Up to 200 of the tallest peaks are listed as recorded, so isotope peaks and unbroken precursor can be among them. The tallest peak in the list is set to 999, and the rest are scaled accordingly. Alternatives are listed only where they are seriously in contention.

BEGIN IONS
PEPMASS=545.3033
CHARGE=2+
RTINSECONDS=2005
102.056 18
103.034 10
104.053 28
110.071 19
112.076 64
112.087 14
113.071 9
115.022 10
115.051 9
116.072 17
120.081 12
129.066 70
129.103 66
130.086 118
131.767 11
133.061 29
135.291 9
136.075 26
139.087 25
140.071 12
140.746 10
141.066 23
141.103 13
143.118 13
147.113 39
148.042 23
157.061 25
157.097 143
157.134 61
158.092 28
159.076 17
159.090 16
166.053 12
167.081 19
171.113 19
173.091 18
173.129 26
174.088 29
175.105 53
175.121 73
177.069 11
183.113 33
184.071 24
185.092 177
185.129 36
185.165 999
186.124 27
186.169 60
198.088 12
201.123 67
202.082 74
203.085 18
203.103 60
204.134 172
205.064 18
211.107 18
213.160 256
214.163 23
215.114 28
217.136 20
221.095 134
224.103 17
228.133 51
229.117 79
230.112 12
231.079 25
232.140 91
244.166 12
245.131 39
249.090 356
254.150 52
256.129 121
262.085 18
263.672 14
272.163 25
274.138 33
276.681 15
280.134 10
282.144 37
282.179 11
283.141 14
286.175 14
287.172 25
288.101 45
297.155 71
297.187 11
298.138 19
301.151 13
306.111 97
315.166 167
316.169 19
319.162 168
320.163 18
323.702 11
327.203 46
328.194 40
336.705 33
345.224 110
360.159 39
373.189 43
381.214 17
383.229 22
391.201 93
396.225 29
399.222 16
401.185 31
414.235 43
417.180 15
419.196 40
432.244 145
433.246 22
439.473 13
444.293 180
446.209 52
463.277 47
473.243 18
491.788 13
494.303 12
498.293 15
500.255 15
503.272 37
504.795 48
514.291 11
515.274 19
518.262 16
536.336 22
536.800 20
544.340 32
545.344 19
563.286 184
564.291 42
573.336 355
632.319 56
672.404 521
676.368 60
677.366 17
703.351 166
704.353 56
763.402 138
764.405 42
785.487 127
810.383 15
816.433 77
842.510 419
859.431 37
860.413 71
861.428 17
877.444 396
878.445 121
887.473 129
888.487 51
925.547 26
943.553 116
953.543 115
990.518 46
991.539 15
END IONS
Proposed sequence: VINSIMLDGK
Est. probability: 99%
Chemical formula: C47H84N12O15S; Matched intensity: 38%; Cleavages seen: 8 of 9; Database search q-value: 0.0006; Order taken from the database: V1-I2
Explained peaks: {"104.053": "imm. M", "129.103": "y1-H2O+", "130.086": "y1-NH3+", "147.113": "y1+", "185.165": "a2+", "186.124": "y2-H2O+", "186.169": "a2+ M+1", "204.134": "y2+", "213.160": "b2+", "214.163": "b2+ M+1", "282.144": "y5++", "297.155": "internal-INS-H2O", "301.151": "y3-H2O+", "315.166": "internal-INS", "316.169": "internal-INS M+1", "319.162": "y3+", "320.163": "y3+ M+1", "327.203": "b3+", "360.159": "internal-MLD", "396.225": "b4-H2O+", "414.235": "b4+", "417.180": "internal-MLDG", "432.244": "y4+", "433.246": "y4+ M+1", "446.209": "internal-NSIM", "473.243": "internal-IMLD", "563.286": "y5+", "564.291": "y5+ M+1", "676.368": "y6+", "677.366": "y6+ M+1", "763.402": "y7+", "764.405": "y7+ M+1", "859.431": "y8-H2O+", "860.413": "y8-NH3+", "877.444": "y8+", "878.445": "y8+ M+1"}
Likely interfering peptide: M[Oxidation]TGIVEVIGR (2+, m/z 545.80): y2+ 232.140, b2+ 249.090, b3+ 306.111, y3+ 345.224, b4+ 419.196, y4+ 444.293, b5+ 518.262, y5+ 573.336, y6+ 672.404, y7+ 785.487, y8+ 842.510, y9+ 943.553

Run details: Proteolysis was carried out with trypsin. These are HCD spectra acquired on Q Exactive HF.